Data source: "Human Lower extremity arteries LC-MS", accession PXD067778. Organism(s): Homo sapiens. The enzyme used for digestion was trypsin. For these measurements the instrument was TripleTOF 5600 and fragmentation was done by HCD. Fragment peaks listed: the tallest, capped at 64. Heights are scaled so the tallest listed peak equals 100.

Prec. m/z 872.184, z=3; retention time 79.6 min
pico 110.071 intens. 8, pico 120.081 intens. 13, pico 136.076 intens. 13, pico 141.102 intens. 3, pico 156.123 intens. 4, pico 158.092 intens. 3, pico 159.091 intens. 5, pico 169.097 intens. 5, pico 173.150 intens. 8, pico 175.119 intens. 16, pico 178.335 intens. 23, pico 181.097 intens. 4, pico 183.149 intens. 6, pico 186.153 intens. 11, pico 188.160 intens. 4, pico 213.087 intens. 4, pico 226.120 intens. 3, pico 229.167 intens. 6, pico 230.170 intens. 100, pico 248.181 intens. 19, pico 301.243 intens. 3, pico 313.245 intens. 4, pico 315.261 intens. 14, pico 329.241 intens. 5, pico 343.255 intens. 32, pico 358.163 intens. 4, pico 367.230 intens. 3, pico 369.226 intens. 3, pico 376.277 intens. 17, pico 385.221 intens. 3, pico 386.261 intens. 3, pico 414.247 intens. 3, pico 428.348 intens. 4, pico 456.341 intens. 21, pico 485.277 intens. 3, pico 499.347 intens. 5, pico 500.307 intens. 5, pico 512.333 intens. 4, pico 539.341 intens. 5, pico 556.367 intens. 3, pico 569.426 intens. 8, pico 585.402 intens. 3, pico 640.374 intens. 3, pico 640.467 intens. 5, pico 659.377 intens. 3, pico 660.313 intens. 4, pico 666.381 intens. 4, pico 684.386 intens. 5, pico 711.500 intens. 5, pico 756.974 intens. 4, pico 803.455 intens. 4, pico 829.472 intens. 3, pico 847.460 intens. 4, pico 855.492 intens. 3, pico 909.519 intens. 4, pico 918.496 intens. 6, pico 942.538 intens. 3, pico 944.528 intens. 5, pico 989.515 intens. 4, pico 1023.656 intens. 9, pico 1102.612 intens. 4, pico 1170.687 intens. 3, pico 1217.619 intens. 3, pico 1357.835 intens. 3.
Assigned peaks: 376.28 y1, 539.34 y2, 803.46 y4, 989.52 y6, 1102.61 y7, 1217.62 y8, 343.26 b1, 456.34 b2, 569.43 b3, 640.47 b4, 711.50 b5, 585.40 b7 2+, 756.97 b10 2+, 315.26 a1, 428.35 a2, 136.08 immonium Y, 230.17 whole tag
Sequence: (tmt)-LIIAATK(tmt)LDDIGEYTYK(tmt) - high, 99%
PTMs: a TMT 6/10/11-plex tag on the N-terminus, a TMT 6/10/11-plex tag on K7 and a TMT 6/10/11-plex tag on K17 | Calculated mass: 2613.5238 Da | Intensity explained: 49% | Residues the ladder does not order: T6-K7, L8-D9, G12-E13, Y14-T15